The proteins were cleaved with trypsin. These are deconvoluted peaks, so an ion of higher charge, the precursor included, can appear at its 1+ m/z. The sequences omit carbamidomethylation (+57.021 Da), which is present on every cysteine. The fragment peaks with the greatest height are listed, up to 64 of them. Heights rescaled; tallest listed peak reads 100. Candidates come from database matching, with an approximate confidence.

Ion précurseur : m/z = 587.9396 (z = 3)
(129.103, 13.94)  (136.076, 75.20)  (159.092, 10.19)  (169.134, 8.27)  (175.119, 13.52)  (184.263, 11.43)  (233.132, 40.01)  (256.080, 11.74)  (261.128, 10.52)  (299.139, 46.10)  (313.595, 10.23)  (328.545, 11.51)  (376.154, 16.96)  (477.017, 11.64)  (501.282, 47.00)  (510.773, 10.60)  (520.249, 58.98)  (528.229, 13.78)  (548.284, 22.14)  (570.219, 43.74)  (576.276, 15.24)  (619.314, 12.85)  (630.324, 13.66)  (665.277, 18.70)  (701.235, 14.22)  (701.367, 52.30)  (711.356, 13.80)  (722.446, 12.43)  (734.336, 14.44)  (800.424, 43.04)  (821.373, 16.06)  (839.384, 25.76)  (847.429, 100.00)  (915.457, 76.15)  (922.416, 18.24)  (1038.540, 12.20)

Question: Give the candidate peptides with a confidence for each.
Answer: HEPIAYETSDVGNSSR
Certainty: 99%
Could also be: nothing close

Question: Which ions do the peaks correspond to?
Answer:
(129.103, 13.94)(unassigned)  (136.076, 75.20)(imm Y)  (159.092, 10.19)(unassigned)  (169.134, 8.27)(unassigned)  (175.119, 13.52)(y1)  (184.263, 11.43)(unassigned)  (233.132, 40.01)(unassigned)  (256.080, 11.74)(unassigned)  (261.128, 10.52)(unassigned)  (299.139, 46.10)(unassigned)  (313.595, 10.23)(unassigned)  (328.545, 11.51)(unassigned)  (376.154, 16.96)(unassigned)  (477.017, 11.64)(unassigned)  (501.282, 47.00)(unassigned)  (510.773, 10.60)(unassigned)  (520.249, 58.98)(y5)  (528.229, 13.78)(unassigned)  (548.284, 22.14)(b5)  (570.219, 43.74)(unassigned)  (576.276, 15.24)(unassigned)  (619.314, 12.85)(y6)  (630.324, 13.66)(unassigned)  (665.277, 18.70)(unassigned)  (701.235, 14.22)(unassigned)  (701.367, 52.30)(unassigned)  (711.356, 13.80)(b6)  (722.446, 12.43)(unassigned)  (734.336, 14.44)(y7)  (800.424, 43.04)(unassigned)  (821.373, 16.06)(y8)  (839.384, 25.76)(unassigned)  (847.429, 100.00)(unassigned)  (915.457, 76.15)(unassigned)  (922.416, 18.24)(y9)  (1038.540, 12.20)(unassigned)

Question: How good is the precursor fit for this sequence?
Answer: Theoretical m/z 587.9395; mass error +0.2 ppm.

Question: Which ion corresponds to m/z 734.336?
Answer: Peak m/z 734.336 -> y7: the last 7 residues (DVGNSSR), charge 1+.

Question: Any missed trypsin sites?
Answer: It has none.

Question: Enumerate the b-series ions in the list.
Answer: b5 and b6.